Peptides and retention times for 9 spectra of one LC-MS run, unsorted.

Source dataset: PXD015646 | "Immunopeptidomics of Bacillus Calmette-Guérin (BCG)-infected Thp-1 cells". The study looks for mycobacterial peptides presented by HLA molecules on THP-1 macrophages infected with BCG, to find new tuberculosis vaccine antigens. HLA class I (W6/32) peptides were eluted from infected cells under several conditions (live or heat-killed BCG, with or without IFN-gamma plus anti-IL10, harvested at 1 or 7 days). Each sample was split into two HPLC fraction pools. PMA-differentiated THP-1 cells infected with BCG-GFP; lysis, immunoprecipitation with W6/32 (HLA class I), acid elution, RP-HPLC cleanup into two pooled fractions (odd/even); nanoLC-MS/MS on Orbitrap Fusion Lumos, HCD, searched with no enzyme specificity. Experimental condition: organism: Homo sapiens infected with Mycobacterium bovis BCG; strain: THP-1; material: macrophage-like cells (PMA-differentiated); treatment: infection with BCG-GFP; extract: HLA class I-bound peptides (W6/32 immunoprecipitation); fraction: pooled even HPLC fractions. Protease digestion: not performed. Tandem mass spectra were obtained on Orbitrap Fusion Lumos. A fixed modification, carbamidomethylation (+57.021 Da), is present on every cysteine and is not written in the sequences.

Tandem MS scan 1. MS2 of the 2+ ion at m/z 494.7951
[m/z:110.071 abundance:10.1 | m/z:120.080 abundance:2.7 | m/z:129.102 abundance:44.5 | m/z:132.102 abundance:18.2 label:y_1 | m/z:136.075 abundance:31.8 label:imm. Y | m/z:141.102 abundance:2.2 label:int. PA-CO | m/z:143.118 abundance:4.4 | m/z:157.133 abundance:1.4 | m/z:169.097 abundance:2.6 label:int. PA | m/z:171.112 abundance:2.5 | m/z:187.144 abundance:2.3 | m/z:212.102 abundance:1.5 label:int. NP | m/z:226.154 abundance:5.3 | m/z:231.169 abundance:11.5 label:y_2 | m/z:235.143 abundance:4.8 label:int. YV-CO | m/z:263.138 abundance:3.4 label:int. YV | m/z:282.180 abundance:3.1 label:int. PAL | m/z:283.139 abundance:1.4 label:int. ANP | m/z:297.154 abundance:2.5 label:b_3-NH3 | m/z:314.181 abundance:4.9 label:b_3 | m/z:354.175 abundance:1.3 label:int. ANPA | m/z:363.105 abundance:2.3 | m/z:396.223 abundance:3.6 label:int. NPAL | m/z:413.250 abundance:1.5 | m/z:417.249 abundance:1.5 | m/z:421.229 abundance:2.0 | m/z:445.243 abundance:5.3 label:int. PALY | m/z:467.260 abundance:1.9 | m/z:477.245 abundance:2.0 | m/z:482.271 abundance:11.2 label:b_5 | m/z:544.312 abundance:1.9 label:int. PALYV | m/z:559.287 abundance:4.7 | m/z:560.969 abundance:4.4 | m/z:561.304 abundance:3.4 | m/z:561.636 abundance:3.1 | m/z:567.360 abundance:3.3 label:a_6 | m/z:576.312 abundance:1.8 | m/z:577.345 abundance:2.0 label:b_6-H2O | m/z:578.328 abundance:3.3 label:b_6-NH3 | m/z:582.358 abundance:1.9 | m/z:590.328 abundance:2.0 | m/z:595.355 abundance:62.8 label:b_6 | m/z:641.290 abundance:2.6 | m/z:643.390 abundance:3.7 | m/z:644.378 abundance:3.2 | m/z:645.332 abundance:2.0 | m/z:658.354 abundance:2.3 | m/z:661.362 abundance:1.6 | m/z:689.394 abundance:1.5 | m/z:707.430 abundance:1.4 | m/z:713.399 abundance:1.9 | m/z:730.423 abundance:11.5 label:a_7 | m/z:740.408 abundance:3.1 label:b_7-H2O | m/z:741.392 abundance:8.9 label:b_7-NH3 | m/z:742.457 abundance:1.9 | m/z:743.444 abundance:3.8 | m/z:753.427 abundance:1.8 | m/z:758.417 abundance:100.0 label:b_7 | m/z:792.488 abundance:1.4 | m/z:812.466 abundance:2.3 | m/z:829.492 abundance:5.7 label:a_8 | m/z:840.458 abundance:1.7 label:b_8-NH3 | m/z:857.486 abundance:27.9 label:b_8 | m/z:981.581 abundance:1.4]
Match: KANPALYVL - 99%
RT: 58.8 min

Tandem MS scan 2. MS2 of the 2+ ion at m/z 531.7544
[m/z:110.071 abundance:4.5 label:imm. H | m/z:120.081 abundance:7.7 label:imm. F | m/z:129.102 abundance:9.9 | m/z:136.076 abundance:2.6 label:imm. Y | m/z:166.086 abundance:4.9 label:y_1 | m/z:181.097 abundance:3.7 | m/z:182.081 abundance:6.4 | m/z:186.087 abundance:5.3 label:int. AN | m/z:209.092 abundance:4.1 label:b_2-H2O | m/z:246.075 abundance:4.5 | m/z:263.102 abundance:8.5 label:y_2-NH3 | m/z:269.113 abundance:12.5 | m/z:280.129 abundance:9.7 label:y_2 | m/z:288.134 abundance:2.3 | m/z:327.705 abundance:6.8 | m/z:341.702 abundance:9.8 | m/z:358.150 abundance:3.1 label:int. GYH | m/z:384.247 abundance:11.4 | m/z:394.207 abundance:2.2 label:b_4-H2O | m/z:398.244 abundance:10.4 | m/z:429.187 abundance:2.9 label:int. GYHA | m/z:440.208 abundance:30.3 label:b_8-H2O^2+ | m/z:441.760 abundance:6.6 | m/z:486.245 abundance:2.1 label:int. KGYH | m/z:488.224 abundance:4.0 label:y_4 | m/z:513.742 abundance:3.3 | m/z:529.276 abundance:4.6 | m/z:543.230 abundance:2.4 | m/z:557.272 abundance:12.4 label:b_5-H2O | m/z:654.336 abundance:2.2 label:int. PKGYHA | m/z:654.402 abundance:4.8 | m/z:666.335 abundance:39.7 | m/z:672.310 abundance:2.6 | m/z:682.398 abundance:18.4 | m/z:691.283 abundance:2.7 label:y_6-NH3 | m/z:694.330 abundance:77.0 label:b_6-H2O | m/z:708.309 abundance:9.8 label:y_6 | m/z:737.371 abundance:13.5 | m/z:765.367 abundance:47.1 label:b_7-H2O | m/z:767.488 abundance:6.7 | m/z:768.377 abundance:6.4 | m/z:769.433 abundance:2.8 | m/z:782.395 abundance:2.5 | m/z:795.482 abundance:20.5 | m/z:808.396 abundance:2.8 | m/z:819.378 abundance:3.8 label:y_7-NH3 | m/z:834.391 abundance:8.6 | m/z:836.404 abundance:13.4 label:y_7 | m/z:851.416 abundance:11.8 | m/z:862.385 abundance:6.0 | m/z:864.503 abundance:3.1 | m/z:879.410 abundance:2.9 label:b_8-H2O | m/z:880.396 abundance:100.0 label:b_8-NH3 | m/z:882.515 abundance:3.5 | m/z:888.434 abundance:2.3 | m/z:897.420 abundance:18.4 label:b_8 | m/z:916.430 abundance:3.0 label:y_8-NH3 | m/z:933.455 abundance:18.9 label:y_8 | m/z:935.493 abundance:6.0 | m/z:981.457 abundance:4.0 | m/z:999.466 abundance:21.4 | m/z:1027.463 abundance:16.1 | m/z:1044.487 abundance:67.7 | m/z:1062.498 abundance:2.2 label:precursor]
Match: EPKGYHANF - 99%
Another precursor seems to contribute: KPRSNVISY (2+), giving y_1 182.081, y_2 269.113, b_6 682.398, b_7 795.482, b_8 882.515, y_8 935.493
RT: 31.4 min

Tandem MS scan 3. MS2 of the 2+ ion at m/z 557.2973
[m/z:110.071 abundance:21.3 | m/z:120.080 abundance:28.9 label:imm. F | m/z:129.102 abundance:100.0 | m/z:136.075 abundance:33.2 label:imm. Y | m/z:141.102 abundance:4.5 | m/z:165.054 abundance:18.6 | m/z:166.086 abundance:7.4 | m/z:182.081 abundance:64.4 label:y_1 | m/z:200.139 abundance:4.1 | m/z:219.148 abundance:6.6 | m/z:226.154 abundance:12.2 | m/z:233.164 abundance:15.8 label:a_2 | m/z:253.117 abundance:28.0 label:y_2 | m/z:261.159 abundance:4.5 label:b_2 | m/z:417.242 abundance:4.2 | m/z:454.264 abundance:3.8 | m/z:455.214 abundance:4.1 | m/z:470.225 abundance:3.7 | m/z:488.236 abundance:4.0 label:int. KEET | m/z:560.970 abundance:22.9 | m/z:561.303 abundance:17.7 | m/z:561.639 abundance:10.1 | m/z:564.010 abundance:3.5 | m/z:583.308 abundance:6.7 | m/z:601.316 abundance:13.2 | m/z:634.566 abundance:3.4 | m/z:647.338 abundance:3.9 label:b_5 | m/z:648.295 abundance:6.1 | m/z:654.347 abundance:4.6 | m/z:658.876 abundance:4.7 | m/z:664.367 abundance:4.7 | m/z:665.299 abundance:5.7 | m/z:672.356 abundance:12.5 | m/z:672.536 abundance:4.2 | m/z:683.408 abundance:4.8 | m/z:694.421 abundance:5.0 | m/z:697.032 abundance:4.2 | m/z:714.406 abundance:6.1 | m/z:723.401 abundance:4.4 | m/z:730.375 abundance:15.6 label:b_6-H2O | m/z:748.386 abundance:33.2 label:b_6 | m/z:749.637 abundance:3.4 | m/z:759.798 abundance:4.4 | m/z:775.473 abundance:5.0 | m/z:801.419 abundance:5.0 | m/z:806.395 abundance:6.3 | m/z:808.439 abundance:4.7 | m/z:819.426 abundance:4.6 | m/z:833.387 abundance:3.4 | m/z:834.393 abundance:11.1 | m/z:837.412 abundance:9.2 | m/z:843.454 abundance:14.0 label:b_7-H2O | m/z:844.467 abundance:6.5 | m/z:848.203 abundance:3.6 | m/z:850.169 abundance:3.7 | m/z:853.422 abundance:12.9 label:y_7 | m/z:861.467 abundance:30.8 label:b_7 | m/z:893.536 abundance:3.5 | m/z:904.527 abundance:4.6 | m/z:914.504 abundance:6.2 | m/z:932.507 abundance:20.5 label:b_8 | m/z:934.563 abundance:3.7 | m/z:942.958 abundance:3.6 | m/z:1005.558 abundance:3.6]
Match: FLKEETLAY - 98%
RT: 55.5 min

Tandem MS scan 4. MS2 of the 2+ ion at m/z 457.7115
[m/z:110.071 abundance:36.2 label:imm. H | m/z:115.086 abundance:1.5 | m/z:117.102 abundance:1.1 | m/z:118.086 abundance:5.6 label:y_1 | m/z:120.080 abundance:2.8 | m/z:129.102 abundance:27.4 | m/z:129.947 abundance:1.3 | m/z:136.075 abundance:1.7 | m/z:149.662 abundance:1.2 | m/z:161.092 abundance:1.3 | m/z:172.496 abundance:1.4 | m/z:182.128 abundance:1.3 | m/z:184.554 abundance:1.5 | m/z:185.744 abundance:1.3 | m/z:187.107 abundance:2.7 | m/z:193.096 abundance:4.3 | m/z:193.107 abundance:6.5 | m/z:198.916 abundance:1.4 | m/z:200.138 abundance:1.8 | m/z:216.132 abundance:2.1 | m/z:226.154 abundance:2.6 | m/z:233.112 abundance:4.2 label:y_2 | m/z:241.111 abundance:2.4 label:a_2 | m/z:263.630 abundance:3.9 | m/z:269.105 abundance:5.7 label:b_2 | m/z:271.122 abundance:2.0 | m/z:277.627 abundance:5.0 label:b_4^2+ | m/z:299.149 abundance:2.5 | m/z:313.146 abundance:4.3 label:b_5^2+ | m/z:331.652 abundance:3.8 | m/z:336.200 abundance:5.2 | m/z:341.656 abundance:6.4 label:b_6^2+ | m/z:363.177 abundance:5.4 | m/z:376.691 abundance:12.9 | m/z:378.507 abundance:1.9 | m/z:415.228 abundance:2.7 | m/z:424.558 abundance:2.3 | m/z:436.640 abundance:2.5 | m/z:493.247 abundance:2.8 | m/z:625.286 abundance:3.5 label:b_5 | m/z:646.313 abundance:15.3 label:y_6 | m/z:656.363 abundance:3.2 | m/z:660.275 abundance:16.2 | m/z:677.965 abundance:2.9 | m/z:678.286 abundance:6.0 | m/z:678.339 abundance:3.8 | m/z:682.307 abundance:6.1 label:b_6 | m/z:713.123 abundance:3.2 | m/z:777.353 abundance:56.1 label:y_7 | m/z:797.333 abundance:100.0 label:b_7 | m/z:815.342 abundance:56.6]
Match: HMREAGDV - 98%
RT: 24.6 min

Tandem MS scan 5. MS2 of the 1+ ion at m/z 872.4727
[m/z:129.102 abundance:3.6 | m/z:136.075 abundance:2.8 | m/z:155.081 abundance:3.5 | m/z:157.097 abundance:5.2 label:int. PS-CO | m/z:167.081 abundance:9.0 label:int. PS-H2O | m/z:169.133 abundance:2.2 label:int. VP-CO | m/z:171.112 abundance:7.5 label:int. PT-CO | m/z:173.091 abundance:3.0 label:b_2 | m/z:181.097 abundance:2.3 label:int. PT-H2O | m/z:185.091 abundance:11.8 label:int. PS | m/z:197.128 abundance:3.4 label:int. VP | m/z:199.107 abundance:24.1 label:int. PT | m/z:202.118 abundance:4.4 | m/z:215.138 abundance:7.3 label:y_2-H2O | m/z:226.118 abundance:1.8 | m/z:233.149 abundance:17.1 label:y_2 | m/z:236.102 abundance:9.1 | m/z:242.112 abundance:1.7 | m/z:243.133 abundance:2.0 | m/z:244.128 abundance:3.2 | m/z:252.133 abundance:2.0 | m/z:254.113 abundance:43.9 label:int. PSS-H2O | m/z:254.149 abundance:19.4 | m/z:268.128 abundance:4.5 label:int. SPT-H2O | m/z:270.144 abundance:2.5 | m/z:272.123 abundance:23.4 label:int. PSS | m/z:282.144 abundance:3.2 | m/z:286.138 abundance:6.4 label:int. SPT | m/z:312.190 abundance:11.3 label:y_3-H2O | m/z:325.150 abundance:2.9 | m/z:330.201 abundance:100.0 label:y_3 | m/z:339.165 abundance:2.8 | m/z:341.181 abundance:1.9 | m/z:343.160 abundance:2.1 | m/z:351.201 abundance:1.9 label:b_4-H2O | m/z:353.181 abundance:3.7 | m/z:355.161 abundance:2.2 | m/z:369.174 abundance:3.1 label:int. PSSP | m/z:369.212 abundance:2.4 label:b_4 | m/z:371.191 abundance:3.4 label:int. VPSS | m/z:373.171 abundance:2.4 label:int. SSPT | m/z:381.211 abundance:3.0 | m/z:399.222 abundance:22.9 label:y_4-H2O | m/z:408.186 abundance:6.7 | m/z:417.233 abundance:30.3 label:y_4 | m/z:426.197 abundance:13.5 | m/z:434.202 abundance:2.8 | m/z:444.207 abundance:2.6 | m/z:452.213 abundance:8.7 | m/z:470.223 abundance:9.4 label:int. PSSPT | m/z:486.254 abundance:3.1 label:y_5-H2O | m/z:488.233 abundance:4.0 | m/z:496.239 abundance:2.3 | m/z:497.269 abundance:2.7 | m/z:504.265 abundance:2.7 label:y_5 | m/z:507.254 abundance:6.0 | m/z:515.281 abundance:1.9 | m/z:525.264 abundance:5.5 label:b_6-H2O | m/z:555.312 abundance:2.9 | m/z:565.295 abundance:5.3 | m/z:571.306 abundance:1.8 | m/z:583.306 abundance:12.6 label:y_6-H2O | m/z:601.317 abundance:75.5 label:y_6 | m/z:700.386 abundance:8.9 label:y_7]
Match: ATVPSSPTL - 99%
RT: 56.1 min

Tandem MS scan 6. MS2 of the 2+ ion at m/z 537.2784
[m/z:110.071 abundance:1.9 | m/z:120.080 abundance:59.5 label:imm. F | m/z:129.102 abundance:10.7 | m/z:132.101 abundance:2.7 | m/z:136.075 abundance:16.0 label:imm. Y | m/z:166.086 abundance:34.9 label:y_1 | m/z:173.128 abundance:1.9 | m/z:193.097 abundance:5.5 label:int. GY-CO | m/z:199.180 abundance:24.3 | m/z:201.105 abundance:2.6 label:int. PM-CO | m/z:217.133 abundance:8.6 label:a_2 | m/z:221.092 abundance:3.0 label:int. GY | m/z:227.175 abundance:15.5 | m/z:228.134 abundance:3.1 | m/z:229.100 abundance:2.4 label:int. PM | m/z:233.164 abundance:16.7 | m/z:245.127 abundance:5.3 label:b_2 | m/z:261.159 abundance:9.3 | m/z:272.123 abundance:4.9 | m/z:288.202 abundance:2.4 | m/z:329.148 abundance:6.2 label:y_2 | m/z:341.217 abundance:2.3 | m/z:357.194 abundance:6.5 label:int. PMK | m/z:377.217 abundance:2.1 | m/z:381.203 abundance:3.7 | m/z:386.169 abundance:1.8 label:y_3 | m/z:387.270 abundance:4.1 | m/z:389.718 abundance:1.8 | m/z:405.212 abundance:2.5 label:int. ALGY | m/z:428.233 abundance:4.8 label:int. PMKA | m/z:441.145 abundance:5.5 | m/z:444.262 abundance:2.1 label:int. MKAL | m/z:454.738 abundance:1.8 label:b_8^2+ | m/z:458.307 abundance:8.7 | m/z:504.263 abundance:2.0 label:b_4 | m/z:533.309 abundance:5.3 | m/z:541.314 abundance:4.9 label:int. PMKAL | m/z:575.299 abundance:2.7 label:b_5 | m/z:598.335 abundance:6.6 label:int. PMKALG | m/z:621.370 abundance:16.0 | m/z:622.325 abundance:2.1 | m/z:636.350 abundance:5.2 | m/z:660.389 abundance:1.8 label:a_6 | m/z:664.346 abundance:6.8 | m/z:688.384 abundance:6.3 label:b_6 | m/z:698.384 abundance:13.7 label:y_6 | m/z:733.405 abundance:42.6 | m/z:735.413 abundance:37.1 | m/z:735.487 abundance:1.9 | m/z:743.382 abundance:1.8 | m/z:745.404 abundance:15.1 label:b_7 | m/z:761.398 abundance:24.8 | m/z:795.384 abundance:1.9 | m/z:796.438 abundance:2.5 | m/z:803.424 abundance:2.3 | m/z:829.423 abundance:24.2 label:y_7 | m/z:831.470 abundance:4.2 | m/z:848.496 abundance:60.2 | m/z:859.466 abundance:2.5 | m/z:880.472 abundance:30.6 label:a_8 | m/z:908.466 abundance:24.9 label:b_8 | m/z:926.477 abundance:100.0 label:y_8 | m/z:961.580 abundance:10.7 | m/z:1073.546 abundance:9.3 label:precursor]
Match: FPMKALGYF - 99%
Another precursor seems to contribute: LLLNYAVRL (2+), giving y_1 132.101, b_2 227.175, y_2 288.202, y_3 387.270, y_4 458.307, y_5 621.370, y_6 735.413, y_7 848.496, y_8 961.580
RT: 74.6 min

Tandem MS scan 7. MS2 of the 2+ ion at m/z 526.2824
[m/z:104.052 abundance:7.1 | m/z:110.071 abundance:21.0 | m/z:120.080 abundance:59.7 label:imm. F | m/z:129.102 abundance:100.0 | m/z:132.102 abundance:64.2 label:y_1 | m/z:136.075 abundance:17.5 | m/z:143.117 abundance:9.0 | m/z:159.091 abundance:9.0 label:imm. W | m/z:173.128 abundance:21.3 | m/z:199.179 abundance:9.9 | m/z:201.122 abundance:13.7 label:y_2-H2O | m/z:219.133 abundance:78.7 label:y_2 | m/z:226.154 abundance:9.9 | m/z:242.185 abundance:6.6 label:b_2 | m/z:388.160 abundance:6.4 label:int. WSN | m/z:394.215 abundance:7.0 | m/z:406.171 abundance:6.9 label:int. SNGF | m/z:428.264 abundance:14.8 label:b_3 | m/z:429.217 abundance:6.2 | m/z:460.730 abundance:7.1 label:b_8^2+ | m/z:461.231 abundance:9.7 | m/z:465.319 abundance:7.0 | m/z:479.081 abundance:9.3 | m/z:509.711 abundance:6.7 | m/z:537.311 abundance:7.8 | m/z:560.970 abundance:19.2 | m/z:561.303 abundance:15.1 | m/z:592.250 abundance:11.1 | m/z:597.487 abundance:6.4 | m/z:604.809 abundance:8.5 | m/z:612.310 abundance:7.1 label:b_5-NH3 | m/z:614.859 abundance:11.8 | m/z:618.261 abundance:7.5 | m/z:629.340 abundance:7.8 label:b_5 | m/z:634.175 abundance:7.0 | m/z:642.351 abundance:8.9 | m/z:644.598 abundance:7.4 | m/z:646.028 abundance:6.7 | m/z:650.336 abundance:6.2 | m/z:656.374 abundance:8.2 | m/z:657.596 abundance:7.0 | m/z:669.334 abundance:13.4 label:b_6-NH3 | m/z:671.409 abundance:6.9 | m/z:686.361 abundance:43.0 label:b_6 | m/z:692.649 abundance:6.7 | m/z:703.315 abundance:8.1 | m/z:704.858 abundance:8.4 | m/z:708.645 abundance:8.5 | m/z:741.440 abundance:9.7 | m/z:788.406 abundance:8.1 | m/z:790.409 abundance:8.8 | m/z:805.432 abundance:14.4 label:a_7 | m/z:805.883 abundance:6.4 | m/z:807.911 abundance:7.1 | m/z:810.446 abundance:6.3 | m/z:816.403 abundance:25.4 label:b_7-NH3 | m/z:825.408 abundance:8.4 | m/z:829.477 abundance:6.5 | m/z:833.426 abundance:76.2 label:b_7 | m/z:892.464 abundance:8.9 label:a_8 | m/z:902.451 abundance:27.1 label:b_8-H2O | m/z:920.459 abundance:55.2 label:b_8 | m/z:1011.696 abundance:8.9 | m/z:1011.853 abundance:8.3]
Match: KLWSNGFSL - 99%
RT: 69.3 min

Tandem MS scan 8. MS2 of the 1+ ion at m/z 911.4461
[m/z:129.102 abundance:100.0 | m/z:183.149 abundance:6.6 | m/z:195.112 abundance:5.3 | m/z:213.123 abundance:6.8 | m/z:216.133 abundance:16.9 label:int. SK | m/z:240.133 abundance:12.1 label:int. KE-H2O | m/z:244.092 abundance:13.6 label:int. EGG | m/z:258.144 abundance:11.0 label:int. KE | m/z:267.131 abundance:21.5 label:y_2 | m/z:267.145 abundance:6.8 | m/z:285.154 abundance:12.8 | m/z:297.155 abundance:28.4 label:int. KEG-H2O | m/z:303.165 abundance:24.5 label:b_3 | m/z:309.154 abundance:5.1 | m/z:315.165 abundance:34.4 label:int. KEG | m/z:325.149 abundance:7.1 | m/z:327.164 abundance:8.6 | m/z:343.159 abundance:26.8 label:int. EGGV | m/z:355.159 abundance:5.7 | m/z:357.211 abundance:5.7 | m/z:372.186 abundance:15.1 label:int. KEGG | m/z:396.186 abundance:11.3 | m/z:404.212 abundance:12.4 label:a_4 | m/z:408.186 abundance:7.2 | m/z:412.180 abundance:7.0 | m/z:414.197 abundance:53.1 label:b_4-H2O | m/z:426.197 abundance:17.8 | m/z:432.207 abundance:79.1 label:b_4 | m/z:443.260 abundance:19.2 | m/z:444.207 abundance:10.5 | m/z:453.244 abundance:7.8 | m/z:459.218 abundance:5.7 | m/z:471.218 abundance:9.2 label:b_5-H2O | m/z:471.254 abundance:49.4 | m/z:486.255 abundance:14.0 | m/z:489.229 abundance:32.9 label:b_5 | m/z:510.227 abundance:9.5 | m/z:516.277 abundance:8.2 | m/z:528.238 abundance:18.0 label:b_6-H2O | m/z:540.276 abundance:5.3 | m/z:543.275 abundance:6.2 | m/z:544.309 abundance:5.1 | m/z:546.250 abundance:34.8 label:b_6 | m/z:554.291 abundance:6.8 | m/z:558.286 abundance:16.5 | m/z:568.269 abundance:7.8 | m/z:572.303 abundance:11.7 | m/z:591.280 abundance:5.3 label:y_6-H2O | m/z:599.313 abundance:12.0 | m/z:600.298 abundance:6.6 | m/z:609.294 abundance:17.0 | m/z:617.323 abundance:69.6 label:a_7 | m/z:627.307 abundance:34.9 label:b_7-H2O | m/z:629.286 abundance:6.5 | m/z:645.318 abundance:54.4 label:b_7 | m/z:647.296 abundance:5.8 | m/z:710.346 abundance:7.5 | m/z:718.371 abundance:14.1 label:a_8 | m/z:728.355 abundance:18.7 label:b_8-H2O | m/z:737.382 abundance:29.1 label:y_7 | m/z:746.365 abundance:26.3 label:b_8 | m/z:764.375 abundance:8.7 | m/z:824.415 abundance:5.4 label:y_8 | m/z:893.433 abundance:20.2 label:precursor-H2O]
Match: SSKEGGVTF - 99%
RT: 36.8 min

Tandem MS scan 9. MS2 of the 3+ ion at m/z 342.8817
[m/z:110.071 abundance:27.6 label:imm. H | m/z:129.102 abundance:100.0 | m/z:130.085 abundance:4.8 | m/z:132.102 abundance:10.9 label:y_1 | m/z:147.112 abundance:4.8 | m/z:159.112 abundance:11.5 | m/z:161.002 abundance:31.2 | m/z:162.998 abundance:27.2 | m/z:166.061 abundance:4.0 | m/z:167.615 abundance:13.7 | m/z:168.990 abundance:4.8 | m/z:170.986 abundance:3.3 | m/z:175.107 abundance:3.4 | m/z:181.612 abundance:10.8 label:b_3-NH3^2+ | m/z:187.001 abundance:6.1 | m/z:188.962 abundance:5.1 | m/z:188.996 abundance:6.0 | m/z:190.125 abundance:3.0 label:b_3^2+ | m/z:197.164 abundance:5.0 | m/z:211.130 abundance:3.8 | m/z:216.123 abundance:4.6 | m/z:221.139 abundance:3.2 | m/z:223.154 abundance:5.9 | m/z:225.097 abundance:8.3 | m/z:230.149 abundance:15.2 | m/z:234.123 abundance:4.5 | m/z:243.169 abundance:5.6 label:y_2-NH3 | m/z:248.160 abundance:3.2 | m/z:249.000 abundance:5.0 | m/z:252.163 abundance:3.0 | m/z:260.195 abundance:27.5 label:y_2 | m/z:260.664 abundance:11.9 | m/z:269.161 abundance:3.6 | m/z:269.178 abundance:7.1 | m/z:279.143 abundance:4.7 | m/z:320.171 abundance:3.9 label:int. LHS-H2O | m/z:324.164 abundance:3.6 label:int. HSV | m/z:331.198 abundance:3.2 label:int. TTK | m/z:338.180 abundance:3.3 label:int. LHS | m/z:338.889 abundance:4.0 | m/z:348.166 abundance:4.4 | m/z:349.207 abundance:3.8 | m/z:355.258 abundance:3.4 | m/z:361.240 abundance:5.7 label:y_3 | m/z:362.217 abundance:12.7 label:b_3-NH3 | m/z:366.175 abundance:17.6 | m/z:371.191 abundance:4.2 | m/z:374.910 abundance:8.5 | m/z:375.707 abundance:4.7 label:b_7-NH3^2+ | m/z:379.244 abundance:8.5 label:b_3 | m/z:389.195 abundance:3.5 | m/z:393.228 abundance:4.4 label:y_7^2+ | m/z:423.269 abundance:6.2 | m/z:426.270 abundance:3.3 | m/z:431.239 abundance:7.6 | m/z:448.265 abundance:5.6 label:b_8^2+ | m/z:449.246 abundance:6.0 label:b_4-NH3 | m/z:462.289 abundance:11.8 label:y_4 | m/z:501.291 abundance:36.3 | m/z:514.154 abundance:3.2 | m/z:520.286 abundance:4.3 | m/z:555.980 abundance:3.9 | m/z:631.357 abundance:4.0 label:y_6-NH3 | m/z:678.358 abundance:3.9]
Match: KLHSVTTKL - 98%
RT: 28.3 min